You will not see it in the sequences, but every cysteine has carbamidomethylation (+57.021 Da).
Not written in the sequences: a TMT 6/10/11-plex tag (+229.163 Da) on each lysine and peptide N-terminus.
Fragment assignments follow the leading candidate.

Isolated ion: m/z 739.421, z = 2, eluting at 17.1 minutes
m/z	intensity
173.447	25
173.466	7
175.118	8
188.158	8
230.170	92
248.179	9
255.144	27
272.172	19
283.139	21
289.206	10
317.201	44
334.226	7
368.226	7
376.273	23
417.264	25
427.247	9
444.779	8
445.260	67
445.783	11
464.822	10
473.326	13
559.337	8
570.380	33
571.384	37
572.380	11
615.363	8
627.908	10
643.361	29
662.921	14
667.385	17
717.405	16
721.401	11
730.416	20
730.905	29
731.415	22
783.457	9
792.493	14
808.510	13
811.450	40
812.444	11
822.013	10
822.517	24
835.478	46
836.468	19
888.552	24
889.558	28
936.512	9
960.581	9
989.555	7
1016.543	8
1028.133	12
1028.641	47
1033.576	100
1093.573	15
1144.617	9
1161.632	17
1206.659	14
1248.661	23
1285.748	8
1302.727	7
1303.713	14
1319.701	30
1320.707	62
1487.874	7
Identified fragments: y1 +R = 175.12, y2 +P = 272.17, y6 = 667.39, y8 +PA = 835.48, y9 +T = 936.51, y10 +P = 1033.58, y11 +Q = 1161.63, b1 +S = 317.20, b2 +Q = 445.26, b4 +PT = 643.36, b6 +PA = 811.45, b9 +PGQ = 1093.57, b10 +L = 1206.66, b11 +P = 1303.71, y2-NH3 = 255.14, y3-NH3 = 368.23, y7-NH3 = 721.40, y10-NH3 = 1016.54, y11-NH3 = 1144.62, b2-H2O = 427.25, a1 = 289.21, a2 = 417.26, a4 = 615.36, a6 = 783.46, parent-H2O++ = 730.42, parent-NH3++ = 730.91, internal PGQ = 283.14, intact tag = 230.17
First choice: SQPTPAPGQLPR (99%)
Monoisotopic mass: 1476.8252 Da
Explained intensity: 53%
Backbone bonds with an ion: 8 of 11
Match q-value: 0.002

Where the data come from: The sample derives from Arabidopsis thaliana. Recorded for this sample: material: seedling. Protease used: trypsin. The spectra come from Q Exactive, and fragmentation was by HCD.